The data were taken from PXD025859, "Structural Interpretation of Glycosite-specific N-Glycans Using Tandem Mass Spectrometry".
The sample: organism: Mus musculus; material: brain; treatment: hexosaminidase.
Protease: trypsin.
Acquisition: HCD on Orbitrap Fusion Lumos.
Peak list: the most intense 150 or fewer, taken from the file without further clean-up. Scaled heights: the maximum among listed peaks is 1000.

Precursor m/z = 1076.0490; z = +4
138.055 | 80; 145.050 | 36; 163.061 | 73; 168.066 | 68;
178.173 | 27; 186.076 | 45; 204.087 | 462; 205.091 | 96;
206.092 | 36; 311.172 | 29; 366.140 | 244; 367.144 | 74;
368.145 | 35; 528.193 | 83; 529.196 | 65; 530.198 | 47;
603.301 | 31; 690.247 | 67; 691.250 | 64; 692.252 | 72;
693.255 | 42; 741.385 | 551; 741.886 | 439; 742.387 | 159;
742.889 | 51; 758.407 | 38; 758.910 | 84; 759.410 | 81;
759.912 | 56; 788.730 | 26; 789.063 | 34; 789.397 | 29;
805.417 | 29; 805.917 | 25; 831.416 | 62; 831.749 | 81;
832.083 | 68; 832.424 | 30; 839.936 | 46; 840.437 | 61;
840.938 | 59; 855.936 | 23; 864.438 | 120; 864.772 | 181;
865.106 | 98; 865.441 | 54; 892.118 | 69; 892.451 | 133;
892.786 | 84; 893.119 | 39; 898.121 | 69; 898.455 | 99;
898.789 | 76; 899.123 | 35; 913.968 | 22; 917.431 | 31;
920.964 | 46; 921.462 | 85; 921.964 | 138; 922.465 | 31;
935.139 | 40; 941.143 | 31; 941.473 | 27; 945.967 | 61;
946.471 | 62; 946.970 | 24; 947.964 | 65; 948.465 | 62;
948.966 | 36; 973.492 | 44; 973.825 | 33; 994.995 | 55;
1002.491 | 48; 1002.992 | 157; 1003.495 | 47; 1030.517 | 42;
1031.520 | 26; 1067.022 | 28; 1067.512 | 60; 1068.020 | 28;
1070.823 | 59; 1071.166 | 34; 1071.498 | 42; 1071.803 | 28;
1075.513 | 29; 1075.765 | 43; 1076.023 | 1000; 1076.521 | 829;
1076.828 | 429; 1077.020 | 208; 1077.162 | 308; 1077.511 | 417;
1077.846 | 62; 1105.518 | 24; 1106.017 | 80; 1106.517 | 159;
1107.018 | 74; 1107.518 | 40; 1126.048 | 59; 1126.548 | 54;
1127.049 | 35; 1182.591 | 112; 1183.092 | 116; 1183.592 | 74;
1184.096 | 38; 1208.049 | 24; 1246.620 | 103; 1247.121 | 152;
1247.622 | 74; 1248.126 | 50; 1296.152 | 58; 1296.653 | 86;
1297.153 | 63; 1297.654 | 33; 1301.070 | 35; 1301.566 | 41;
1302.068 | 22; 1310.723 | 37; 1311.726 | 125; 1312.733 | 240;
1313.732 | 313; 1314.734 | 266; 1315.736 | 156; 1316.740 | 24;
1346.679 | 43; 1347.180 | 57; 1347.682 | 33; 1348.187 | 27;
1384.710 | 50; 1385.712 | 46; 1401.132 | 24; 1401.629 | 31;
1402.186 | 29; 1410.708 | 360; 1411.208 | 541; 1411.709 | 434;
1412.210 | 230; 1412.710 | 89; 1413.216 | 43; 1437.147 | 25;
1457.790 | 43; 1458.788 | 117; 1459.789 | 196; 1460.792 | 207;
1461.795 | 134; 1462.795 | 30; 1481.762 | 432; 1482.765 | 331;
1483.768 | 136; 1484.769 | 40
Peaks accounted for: 917.43 y7+ | 1030.52 y8+ +L | 1384.71 y12+ | 1481.76 y13+ +P | 741.39 y13++ | 805.42 y14++ +Q | 855.94 y15++ +T | 947.96 b18++ | 1126.05 b22++ | 1182.59 b23++ +I | 1246.62 b24++ +Q | 831.42 b24+++ | 1296.15 b25++ +V | 864.44 b25+++ | 1346.68 b26++ +T | 898.12 b26+++ | 1410.71 b27++ +Q | 1402.19 b27-NH3++ | 741.89 y13++ M+1 | 742.39 y13++ M+2 | 742.89 y13++ M+3 | 805.92 y14++ M+1 | 831.75 b24+++ M+1 | 832.08 b24+++ M+2 | 832.42 b24+++ M+3 | 864.77 b25+++ M+1 | 865.11 b25+++ M+2 | 865.44 b25+++ M+3 | 898.46 b26+++ M+1 | 898.79 b26+++ M+2 | 899.12 b26+++ M+3 | 948.47 b18++ M+1 | 948.97 b18++ M+2 | 1031.52 y8+ M+1 | 1126.55 b22++ M+1 | 1127.05 b22++ M+2 | 1183.09 b23++ M+1 | 1183.59 b23++ M+2 | 1184.10 b23++ M+3 | 1247.12 b24++ M+1 | 1247.62 b24++ M+2 | 1248.13 b24++ M+3 | 1296.65 b25++ M+1 | 1297.15 b25++ M+2 | 1297.65 b25++ M+3 | 1347.18 b26++ M+1 | 1347.68 b26++ M+2 | 1348.19 b26++ M+3 | 1385.71 y12+ M+1 | 1411.21 b27++ M+1 | 1411.71 b27++ M+2 | 1412.21 b27++ M+3 | 1482.77 y13+ M+1 | 1483.77 y13+ M+2 | 1484.77 y13+ M+3
Peptide matches:
#1 DTELGEKPLPADASEQGRPSTAIQVTQPPASVLEQEQVER | fairly high
Elemental formula: C182H298N52O68
Intensity explained: 40%
Source protein: Microtubule-associated protein 1A (Map1a, Q9QYR6)
Residues: 551-590
Taxon: Mus musculus
Neutral mass: 4300.167 Da
Residues whose order the peaks leave open: D1-R18, P19-A22, P29-V32, E34-R40